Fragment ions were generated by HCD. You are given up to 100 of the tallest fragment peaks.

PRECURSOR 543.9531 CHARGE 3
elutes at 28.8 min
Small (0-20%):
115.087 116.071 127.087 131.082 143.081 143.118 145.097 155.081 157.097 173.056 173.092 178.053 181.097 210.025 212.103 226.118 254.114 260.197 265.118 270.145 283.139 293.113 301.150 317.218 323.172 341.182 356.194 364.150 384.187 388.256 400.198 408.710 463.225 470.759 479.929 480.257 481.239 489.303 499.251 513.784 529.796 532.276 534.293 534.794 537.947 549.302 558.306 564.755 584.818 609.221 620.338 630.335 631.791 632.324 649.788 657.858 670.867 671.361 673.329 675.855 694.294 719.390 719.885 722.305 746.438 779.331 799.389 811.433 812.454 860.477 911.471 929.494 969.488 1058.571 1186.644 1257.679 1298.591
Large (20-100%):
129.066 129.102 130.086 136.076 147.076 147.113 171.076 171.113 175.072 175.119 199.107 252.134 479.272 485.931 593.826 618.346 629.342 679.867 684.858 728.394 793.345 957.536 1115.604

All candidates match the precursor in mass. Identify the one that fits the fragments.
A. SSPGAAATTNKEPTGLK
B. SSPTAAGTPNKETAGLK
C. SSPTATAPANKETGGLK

Candidate B: SSPTAAGTPNKETAGLK. Matched ions (b and y): 6 for A, 20 for B and 10 for C.

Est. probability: 0.99
Ions assigned: y15(3+) at 485.931, y13(2+) at 629.342, y9 at 957.536, y14(2+) at 679.867, y15(2+) at 728.394, a2 at 147.076, y9(2+) at 479.272, y1-18 at 129.102, y12(2+) at 593.826, int(GL) at 171.113, y1 at 147.113, b2 at 175.072, int(PT) at 199.107, int(AG) at 129.066, y6 at 618.346, y11 at 1115.604, int(PTA-18) at 252.134, y1-17 at 130.086, int(PTA) at 270.145, y14-18(2+) at 670.867, int(TA-18) at 155.081, y5 at 489.303, int(PT-18) at 181.097, y11(2+) at 558.306, y8 at 860.477, y14-17(2+) at 671.361, y13-18(2+) at 620.338, int(PTAA) at 341.182, int(PTAAGT) at 499.251, y12-18(2+) at 584.818, int(TA) at 173.092, int(GL-28) at 143.118, y12 at 1186.644, y15-17(2+) at 719.885, int(AA-28) at 115.087, y7 at 746.438, int(PN) at 212.103, y11-18(2+) at 549.302, y15-18(2+) at 719.390, int(TA-28) at 145.097, int(AA) at 143.081, y13 at 1257.679, y10(2+) at 529.796, prec-18(3+) at 537.947, y3 at 317.218, y9-17(2+) at 470.759, int(TAAG) at 301.150, y4 at 388.256, y2 at 260.197, b3-18 at 254.114